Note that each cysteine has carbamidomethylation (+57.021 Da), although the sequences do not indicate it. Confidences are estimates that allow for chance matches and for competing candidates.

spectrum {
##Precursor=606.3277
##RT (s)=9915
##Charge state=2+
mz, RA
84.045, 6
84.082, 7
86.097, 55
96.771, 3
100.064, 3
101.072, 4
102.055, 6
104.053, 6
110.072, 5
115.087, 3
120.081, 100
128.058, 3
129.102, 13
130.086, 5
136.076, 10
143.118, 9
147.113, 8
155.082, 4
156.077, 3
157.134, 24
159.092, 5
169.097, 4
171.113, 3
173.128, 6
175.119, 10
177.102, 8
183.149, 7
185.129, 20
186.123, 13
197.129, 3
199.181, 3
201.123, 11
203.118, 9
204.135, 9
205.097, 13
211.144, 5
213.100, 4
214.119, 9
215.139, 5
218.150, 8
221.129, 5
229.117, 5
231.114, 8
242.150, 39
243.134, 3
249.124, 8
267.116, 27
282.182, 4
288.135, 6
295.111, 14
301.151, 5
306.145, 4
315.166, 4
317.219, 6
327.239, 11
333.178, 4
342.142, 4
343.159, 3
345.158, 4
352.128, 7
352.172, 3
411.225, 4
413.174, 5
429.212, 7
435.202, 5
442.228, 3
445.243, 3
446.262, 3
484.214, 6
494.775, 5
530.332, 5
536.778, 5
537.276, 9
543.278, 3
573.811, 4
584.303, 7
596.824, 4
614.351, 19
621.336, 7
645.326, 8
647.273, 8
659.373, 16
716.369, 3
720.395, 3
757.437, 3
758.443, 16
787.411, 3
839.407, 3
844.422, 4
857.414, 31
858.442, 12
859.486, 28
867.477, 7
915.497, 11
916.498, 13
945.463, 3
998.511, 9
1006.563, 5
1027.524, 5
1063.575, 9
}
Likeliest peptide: AIGLPLYAAEGH - 99%
Formula: C56H86N14O16
Monoisotopic mass: 1210.6346 Da
Intensity explained: 28%
Backbone bonds with an ion: 9 of 11
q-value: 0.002
Neutral mass: 1210.641 Da
Termini: one end was not made by the enzyme
Residues the ladder does not order: A1-I2, P5-L6
Explained peaks: imm(L/I) (86.097) | b3 (242.150) | y8 (857.414) | a2 (157.134) | b2 (185.129) | imm(Y) (136.076) | internal PLYAAE (645.326) | y6 (647.273) | y8^2 (429.212) | y5 (484.214) | imm(E-H2O) (84.045) | imm(E) (102.055) | y10 (1027.524) | imm(H) (110.072) | y4 (413.174) | y3 (342.142) | internal YAA (306.145) | y2 (213.100) | y1 (156.077) | y8-H2O (839.407) | internal PLYA (445.243)
Likely interfering peptide: FGFTVENVVAK, charge 2, m/z 605.83; its peaks: y1 (147.113) | b2 (205.097) | y2 (218.150) | y3 (317.219) | y5 (530.332) | y6 (659.373) | y7 (758.443) | y8 (859.486) | y9 (1006.563) | y10 (1063.575)

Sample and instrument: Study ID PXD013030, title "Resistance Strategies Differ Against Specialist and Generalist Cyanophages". Cleaved with trypsin. MS instrument: Q Exactive | fragmentation: HCD.